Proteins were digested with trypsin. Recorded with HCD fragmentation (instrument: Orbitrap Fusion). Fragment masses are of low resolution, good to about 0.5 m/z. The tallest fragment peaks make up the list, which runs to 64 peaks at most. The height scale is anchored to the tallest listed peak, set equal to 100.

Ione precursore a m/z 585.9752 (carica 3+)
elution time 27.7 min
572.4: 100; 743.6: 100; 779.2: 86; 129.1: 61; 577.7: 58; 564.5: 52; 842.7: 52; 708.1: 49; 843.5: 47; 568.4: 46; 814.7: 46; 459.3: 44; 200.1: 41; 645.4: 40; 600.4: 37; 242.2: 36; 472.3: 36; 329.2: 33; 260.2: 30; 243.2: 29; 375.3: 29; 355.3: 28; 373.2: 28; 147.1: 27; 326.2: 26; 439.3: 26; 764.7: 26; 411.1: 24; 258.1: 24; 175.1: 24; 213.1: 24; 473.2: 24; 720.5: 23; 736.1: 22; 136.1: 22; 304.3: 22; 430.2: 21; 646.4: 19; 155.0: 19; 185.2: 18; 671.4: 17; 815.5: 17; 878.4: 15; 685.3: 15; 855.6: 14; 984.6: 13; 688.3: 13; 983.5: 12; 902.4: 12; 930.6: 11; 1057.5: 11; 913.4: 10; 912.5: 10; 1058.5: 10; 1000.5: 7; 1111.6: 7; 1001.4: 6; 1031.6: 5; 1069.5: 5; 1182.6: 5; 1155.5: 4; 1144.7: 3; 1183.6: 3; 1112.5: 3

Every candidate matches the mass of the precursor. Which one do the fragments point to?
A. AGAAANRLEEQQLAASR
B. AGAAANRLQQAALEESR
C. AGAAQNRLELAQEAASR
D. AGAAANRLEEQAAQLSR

D, i.e. AGAAANRLEEQAAQLSR.

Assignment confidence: secure
Matched peaks: [(743.6, "y(13)^2+"), (779.2, "y(14)^2+"), (129.1, "b(2)"), (842.7, "y(16)^2+"), (708.1, "y(12)^2+"), (814.7, "y(15)^2+"), (200.1, "b(3)"), (645.4, "y(6)"), (472.3, "y(12)^3+"), (375.3, "y(3)"), (439.3, "b(6)-17"), (175.1, "y(1)"), (646.4, "y(6) iso1"), (983.5, "b(10)"), (902.4, "y(8)"), (1111.6, "b(11)"), (1031.6, "y(9)"), (1182.6, "b(12)"), (1144.7, "y(10)"), (1183.6, "b(12) iso1"), (1112.5, "b(11) iso1")]